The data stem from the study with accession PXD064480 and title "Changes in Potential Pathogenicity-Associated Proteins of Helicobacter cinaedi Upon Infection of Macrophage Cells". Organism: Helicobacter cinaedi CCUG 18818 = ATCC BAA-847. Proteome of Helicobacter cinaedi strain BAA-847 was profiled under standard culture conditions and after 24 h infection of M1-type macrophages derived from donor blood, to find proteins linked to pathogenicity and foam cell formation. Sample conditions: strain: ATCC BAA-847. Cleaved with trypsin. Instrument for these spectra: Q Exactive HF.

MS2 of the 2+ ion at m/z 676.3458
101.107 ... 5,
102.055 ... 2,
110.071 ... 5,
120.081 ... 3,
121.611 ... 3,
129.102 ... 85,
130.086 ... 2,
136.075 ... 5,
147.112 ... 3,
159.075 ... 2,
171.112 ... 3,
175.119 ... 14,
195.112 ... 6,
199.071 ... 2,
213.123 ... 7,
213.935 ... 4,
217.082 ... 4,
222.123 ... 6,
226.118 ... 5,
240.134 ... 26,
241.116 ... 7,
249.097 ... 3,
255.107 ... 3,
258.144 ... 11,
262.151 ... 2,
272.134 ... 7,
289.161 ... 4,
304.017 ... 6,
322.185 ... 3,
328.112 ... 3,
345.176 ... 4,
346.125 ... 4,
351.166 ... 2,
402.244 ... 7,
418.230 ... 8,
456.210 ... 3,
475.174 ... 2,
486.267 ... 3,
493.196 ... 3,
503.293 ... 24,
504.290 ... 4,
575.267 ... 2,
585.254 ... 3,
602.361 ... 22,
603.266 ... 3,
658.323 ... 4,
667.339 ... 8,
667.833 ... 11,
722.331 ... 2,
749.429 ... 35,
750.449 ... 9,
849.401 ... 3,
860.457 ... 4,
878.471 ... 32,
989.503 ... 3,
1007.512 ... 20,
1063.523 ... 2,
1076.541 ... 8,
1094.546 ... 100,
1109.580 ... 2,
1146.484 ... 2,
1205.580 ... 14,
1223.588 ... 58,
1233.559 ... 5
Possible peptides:
1. KESEEFVTLNR (confidence 99%)
Mods: none | Molecular formula: C58H94N16O21 | Precursor error: -0.7 ppm | Share of listed intensity explained: 70% | Bonds covered: 10 of 10 | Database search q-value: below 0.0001 | Species: Helicobacter cinaedi | Neutral mass: 1350.677 Da | Residues the ladder does not order: none
Assignments: 101.107 -> a1; 102.055 -> imm. E; 120.081 -> imm. F; 175.119 -> y1; 199.071 -> internal ES-H2O; 217.082 -> internal ES; 240.134 -> b2-H2O; 241.116 -> b2-NH3; 258.144 -> b2; 272.134 -> y2-NH3; 289.161 -> y2; 328.112 -> internal ESE-H2O; 345.176 -> b3; 346.125 -> internal ESE; 402.244 -> y3; 456.210 -> b4-H2O; 486.267 -> y4-NH3; 503.293 -> y4; 575.267 -> a5; 585.254 -> b5-H2O; 602.361 -> y5; 603.266 -> b5; 667.339 -> parent-H2O++; 667.833 -> parent-NH3++; 749.429 -> y6; 849.401 -> b7; 860.457 -> y7-H2O; 878.471 -> y7; 989.503 -> y8-H2O; 1007.512 -> y8; 1063.523 -> b9; 1076.541 -> y9-H2O; 1094.546 -> y9; 1205.580 -> y10-H2O; 1223.588 -> y10